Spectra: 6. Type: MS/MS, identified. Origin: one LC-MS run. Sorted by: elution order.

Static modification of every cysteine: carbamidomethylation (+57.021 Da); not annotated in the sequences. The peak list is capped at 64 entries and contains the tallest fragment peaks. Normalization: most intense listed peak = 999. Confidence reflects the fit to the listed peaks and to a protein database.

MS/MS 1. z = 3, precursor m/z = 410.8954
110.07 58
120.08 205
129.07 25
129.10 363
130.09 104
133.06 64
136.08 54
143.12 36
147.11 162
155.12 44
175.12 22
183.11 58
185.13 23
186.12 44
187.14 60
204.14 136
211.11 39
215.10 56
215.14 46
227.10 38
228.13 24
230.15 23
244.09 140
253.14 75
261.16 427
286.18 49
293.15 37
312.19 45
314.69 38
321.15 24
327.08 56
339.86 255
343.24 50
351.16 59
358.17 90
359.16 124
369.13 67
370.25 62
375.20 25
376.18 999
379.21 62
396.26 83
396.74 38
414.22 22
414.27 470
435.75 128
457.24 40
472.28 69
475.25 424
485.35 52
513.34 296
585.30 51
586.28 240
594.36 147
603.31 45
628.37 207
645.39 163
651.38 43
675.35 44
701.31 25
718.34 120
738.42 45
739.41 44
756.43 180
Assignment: KTLAVDQVN[+0.9840]GGK - very strong
Precursor mass error: +2.3 ppm
Protein match: Coiled-coil domain-containing protein 92 (CCDC92, Q53HC0)
Stretches of unproven order: K1-T2
Identified fragments: 129.10 y1-H2O+, 130.09 y1-NH3+, 147.11 y1+, 185.13 internal-LA, 186.12 y2-H2O+, 187.14 internal-TL-CO, 204.14 y2+, 215.10 internal-VD, 215.14 internal-TL, 228.13 internal-QV, 230.15 b2+, 244.09 internal-DQ, 261.16 y3+, 286.18 internal-TLA, 314.69 b6++, 343.24 b3+, 351.16 y7-NH3++, 358.17 y4-H2O+, 359.16 y4-NH3+, 376.18 y4+, 396.26 b4-H2O+, 414.27 b4+, 475.25 y5+, 485.35 a5+, 513.34 b5+, 586.28 y6-NH3+, 603.31 y6+, 628.37 b6+, 701.31 y7-NH3+, 718.34 y7+, 738.42 b7-H2O+, 739.41 b7-NH3+, 756.43 b7+

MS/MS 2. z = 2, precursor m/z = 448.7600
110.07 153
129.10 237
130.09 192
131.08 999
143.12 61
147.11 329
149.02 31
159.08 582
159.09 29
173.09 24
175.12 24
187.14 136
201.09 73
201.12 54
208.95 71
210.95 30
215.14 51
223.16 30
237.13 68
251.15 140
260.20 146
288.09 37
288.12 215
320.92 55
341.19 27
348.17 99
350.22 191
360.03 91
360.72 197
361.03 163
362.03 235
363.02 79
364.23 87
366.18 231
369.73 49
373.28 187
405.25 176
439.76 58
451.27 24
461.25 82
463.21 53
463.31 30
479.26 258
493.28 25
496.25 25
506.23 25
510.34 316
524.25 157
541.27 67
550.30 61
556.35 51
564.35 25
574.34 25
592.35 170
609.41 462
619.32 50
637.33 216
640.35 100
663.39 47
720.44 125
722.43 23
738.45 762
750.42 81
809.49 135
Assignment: SAEVHLIK - strong
Precursor mass error: -8.1 ppm
Protein match: Coiled-coil domain-containing protein 92 (CCDC92, Q53HC0)
Stretches of unproven order: none
Identified fragments: 110.07 Imm-H, 129.10 y1-H2O+, 130.09 y1-NH3+, 131.08 a2+, 147.11 y1+, 159.08 b2+, 173.09 internal-AE-CO, 201.09 internal-AE, 223.16 internal-HL-CO, 237.13 internal-VH, 251.15 internal-HL, 260.20 y2+, 288.12 b3+, 348.17 internal-EVH-H2O, 350.22 internal-VHL, 360.72 y6-H2O++, 364.23 internal-HLI, 366.18 internal-EVH, 369.73 y6++, 373.28 y3+, 405.25 y7++, 439.76 precursor-H2O++, 463.31 internal-VHLI, 479.26 internal-EVHL, 496.25 a5+, 510.34 y4+, 524.25 b5+, 609.41 y5+, 619.32 b6-H2O+, 637.33 b6+, 720.44 y6-H2O+, 738.45 y6+, 750.42 b7+, 809.49 y7+

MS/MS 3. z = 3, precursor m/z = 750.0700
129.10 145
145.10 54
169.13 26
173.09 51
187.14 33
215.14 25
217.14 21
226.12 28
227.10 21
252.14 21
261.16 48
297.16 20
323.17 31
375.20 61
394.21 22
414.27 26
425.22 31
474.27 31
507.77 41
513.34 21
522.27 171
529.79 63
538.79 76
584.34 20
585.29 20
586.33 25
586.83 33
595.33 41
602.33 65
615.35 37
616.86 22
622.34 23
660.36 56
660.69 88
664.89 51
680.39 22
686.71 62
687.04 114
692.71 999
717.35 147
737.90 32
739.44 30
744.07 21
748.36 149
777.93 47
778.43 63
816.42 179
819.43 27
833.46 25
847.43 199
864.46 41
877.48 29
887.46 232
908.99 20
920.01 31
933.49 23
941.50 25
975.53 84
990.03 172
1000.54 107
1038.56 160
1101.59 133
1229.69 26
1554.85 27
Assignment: ATPPQAQPEVKTLAVDQVNGGK - very strong
Precursor mass error: +1.0 ppm
Protein match: Coiled-coil domain-containing protein 92 (CCDC92, Q53HC0)
Stretches of unproven order: A1-T2, A6-Q7, P8-E9, G20-K22
Identified fragments: 129.10 y1-H2O+, 145.10 a2+, 173.09 b2+, 252.14 b3-H2O+, 261.16 y3+, 297.16 internal-PQA, 323.17 internal-PPQ, 375.20 y4+, 394.21 internal-PPQA, 414.27 internal-KTLA, 425.22 internal-PQAQ, 474.27 y5+, 522.27 internal-PPQAQ, 585.29 y6-NH3+, 602.33 y6+, 615.35 y12++, 660.36 y19+++, 660.69 y19+++ isotope, 664.89 y13++, 692.71 y20+++, 717.35 y7+, 744.07 precursor-H2O+++, 777.93 y15++, 778.43 y15++ isotope, 816.42 y8+, 877.48 y17++, 887.46 y9+, 941.50 y18++, 990.03 y19++, 1000.54 y10+, 1038.56 y20++, 1101.59 y11+, 1229.69 y12+, 1554.85 y15+

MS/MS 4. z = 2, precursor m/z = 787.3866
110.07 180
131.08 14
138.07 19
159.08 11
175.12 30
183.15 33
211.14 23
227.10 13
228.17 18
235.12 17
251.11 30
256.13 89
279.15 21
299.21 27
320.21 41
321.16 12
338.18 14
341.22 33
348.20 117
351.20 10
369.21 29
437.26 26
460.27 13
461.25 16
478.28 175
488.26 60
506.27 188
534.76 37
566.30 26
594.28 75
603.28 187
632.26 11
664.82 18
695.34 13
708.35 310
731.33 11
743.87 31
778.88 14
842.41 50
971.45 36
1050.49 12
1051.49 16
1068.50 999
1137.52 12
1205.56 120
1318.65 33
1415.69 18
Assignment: SAPLHPEFEEVYR - very strong
Precursor mass error: +0.9 ppm
Protein match: Coiled-coil domain-containing protein 92 (CCDC92, Q53HC0)
Stretches of unproven order: none
Identified fragments: 110.07 Imm-H, 131.08 a2+, 159.08 b2+, 175.12 y1+, 183.15 internal-PL-CO, 211.14 internal-PL, 227.10 internal-PE, 235.12 internal-HP, 256.13 b3+, 321.16 y2-NH3+, 338.18 y2+, 341.22 a4+, 348.20 internal-PLH, 351.20 b4-H2O+, 369.21 b4+, 478.28 a5+, 488.26 b5-H2O+, 506.27 b5+, 534.76 y8++, 566.30 y4+, 594.28 y9-H2O++, 603.28 y9++, 632.26 internal-PEFEE, 695.34 y5+, 708.35 y11++, 731.33 internal-PEFEEV, 743.87 y12++, 778.88 precursor-NH3++, 842.41 y6+, 971.45 y7+, 1050.49 y8-H2O+, 1068.50 y8+, 1137.52 b10+, 1205.56 y9+, 1318.65 y10+, 1415.69 y11+

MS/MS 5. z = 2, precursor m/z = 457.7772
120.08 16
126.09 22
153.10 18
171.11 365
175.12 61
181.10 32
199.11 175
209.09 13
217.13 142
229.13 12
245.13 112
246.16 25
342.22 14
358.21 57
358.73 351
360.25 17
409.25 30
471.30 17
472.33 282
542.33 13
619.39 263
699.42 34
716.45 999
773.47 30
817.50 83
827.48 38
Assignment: PTPFLLAR - very strong
Precursor mass error: +1.4 ppm
Protein match: Coiled-coil domain-containing protein 92 (CCDC92, Q53HC0)
Stretches of unproven order: none
Identified fragments: 120.08 Imm-F, 171.11 a2+, 175.12 y1+, 181.10 b2-H2O+, 199.11 b2+, 217.13 internal-PF-CO, 229.13 y2-NH3+, 245.13 internal-PF, 246.16 y2+, 342.22 y3-NH3+, 358.21 internal-PFL, 358.73 y6++, 409.25 y7++, 471.30 internal-PFLL, 472.33 y4+, 619.39 y5+, 699.42 y6-NH3+, 716.45 y6+, 817.50 y7+

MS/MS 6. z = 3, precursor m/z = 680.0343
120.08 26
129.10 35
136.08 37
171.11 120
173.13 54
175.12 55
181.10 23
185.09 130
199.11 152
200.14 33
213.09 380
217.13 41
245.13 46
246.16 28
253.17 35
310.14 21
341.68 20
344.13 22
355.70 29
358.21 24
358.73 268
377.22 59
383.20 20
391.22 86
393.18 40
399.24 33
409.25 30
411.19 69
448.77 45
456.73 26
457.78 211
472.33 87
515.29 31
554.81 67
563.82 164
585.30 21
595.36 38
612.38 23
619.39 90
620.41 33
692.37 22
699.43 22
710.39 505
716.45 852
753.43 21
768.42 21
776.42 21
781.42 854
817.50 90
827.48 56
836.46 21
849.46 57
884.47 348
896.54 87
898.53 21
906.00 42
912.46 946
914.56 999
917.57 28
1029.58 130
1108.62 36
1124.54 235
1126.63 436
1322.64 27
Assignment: LREPVDAMPDPTPFLLAR - very strong
Precursor mass error: +4.6 ppm
Protein match: Coiled-coil domain-containing protein 92 (CCDC92, Q53HC0)
Stretches of unproven order: L1-E3, P4-V5
Identified fragments: 120.08 Imm-F, 171.11 internal-PT-CO, 175.12 y1+, 181.10 internal-PT-H2O, 185.09 internal-PD-CO, 199.11 internal-PT, 213.09 internal-PD, 217.13 internal-PF-CO, 245.13 internal-PF, 246.16 y2+, 253.17 b2-NH3+, 310.14 internal-PDP, 344.13 internal-MPD, 355.70 b6++, 358.21 internal-PFL, 358.73 y6++, 383.20 internal-PVDA, 391.22 b7++, 399.24 b3+, 409.25 y7++, 411.19 internal-PDPT, 448.77 y8-H2O++, 456.73 b8++, 457.78 y8++, 472.33 y4+, 515.29 y9++, 554.81 y10-H2O++, 563.82 y10++, 595.36 b5+, 619.39 y5+, 692.37 b6-H2O+, 699.43 y6-NH3+, 710.39 b6+, 716.45 y6+, 753.43 a7+, 781.42 b7+, 817.50 y7+, 884.47 a8+, 896.54 y8-H2O+, 912.46 b8+, 914.56 y8+, 1029.58 y9+, 1108.62 y10-H2O+, 1124.54 b10+, 1126.63 y10+, 1322.64 b12+

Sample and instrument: The sample comes from Homo sapiens. Note that fragmentation was by HCD.